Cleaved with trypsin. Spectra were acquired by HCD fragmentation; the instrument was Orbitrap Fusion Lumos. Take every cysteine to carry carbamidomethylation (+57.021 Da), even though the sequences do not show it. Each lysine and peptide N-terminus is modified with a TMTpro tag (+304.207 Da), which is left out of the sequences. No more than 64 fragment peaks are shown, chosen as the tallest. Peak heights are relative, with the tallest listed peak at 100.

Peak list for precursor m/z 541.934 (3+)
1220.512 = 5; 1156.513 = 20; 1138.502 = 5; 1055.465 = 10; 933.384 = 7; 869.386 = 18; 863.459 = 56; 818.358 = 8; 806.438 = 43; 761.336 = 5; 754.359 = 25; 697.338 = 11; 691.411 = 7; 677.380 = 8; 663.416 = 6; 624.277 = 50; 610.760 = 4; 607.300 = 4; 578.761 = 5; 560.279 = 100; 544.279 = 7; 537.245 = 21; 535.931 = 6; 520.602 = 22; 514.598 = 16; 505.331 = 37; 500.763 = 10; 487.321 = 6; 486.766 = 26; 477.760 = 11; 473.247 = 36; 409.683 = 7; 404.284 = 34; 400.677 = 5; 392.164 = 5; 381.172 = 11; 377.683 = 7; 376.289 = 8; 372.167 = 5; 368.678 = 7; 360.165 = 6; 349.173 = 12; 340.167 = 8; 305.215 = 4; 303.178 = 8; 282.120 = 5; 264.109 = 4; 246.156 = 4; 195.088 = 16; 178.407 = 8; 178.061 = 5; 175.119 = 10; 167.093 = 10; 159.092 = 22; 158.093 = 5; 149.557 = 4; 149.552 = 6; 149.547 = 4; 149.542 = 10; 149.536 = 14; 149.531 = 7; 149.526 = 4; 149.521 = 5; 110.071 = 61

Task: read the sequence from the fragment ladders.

Precursor m/z 541.934, charge 3+, neutral mass 1622.780 Da.

y series (read from the C-terminus; start 19.018, water plus a proton):
y1 175.119: +156.101 = R
y2 246.156: +71.037 = A
y? 537.245: +291.089 = possibly C(+57.02) + M
y? 624.277: +87.032 = S
y? 761.336: +137.059 = H
y? 818.358: +57.022 = G
y? 933.384: +115.026 = D
y? 1220.512: +287.128 = possibly M + R, or T + W
Taking the last y ion from MH+ leaves 403.28 = V with the terminal +304.21

b series (read from the N-terminus; start 1.007, a proton):
b1 404.284: +403.277 = V with the terminal +304.21
b2 505.331: +101.047 = T
b3 691.411: +186.080 = W
b4 806.438: +115.027 = D
b5 863.459: +57.021 = G

Result: VTWDGHS(291.089 Da)AR, incomplete where a mass is shown.

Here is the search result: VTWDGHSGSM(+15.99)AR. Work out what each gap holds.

- GSM(+15.99): calculated 291.089, observed 291.089
Peptide mass: 1622.780 Da (calculated).

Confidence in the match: 99%
Ion assignments: imm H 110.071 | y1-NH3 158.093 | imm W 159.092 | int. GH-CO 167.093 | y1 175.119 | int. GH 195.088 | y2 246.156 | int. GHS-H2O 264.109 | int. GHS 282.120 | whole tag 305.215 | y7-CH4SO 2+ 349.173 | y7-H2O 2+ 372.167 | a1 376.289 | y8-CH4SO 2+ 377.683 | y7 2+ 381.172 | y8-H2O 2+ 400.677 | b1 404.284 | y8 2+ 409.683 | y5-CH4SO 473.247 | b2-H2O 487.321 | b6 2+ 500.763 | b2 505.331 | p-CH4SO 3+ 520.602 | p-H2O 3+ 535.931 | y5 537.245 | b7 2+ 544.279 | y6-CH4SO 560.279 | y11-CH4SO 2+ 578.761 | b9-H2O 2+ 607.300 | y11 2+ 610.760 | y6 624.277 | a3 663.416 | b3 691.411 | y7-CH4SO 697.338 | y8-CH4SO 754.359 | y7 761.336 | b4 806.438 | y8 818.358 | b5 863.459 | y9-CH4SO 869.386 | y9 933.384 | y10-CH4SO 1055.465 | y11-CH4SO 1156.513 | y11 1220.512